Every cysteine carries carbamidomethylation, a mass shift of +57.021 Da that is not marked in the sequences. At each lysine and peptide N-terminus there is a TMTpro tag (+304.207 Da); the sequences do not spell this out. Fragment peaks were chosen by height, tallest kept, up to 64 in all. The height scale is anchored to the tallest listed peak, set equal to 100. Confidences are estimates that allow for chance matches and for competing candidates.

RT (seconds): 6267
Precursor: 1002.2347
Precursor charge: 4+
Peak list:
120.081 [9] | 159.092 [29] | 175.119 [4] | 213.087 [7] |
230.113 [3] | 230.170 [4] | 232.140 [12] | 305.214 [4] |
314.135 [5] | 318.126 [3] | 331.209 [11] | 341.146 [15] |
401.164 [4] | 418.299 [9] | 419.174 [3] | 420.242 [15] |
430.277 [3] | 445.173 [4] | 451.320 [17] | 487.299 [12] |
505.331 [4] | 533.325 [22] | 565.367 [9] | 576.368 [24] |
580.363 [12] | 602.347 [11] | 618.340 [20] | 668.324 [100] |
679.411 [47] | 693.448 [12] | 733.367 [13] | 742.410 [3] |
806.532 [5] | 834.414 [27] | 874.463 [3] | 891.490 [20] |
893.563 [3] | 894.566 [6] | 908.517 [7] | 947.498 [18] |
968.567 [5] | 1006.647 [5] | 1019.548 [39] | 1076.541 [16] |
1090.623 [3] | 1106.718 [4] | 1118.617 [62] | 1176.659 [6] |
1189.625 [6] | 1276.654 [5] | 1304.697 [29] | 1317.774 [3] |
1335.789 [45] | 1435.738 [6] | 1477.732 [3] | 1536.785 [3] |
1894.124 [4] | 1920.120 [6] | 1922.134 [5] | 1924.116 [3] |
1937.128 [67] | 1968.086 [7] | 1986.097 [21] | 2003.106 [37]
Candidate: IFNPDQVWMTETIGDSGFADSNSLEITDMGVVGR
Conf.: 0.99
Modified residues: only the fixed ones
Monoisotopic mass: 4004.9097 Da
Matched intensity: 49%
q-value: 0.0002
Source protein: Pituitary adenylate cyclase-activating polypeptide type I receptor (Adcyap1r1, P32215)
Protein positions: 82-115
Taxon: Rattus norvegicus
Matched peaks:
175.119 y1
232.140 y2
331.209 y3
430.277 y4
487.299 y5
618.340 y6
733.367 y7
834.414 y8
947.498 y9
1076.541 y10
1189.625 y11
1276.654 y12
1477.732 y14
418.299 b1
565.367 b2
679.411 b3
891.490 b5
1019.548 b6
1118.617 b7
1304.697 b8
1435.738 b9
1536.785 b10
874.463 b5-NH3
1090.623 a7
213.087 int(PD)
318.126 int(WM)
341.146 int(PDQ)
401.164 int(WMT-H2O)
419.174 int(WMT)
120.081 immonium F
159.092 immonium W
305.214 whole tag

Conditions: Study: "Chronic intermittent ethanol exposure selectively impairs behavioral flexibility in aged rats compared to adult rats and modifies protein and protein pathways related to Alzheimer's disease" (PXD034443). Biological source: Rattus norvegicus. Sample details: material: hippocampus; time: aged (70 weeks old at start); tmt mix: ethanol gavage and water gavage rats; fraction: 24. The proteins had been digested by trypsin. Instrument | Q Exactive HF.